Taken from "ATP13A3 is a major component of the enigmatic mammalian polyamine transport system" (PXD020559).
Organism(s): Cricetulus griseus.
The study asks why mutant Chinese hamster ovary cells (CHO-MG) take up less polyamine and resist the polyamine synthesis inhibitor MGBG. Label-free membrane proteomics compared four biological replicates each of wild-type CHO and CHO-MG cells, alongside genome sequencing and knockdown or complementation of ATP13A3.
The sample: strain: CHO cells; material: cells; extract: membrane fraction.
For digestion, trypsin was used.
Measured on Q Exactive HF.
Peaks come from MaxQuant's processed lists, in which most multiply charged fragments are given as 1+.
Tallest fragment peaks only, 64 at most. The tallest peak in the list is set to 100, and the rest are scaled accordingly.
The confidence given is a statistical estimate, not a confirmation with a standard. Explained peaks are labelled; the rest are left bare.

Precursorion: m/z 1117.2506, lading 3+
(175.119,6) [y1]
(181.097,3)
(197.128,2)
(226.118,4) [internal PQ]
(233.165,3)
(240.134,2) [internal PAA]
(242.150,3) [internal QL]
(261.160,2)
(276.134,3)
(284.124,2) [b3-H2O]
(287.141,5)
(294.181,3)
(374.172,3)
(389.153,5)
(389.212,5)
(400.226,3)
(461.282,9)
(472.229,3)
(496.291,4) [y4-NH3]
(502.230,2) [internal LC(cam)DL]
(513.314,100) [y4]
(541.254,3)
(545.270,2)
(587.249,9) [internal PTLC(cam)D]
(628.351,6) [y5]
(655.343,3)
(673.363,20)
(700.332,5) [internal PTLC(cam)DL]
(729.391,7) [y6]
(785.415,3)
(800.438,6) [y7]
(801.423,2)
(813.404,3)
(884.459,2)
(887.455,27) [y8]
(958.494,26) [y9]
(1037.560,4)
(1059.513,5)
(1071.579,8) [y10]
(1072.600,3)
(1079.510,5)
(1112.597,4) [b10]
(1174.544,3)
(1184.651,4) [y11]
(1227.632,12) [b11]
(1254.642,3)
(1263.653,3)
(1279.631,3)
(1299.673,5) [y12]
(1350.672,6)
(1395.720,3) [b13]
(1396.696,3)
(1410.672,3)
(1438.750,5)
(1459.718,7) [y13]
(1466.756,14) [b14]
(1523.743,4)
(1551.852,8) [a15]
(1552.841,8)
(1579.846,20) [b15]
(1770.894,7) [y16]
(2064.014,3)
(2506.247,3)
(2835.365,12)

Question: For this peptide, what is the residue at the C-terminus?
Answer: Residue: arginine (R).

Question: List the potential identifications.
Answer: ATEQLQTALRDPAALPTLC(cam)DLLASATDPQIR - very strong, 99%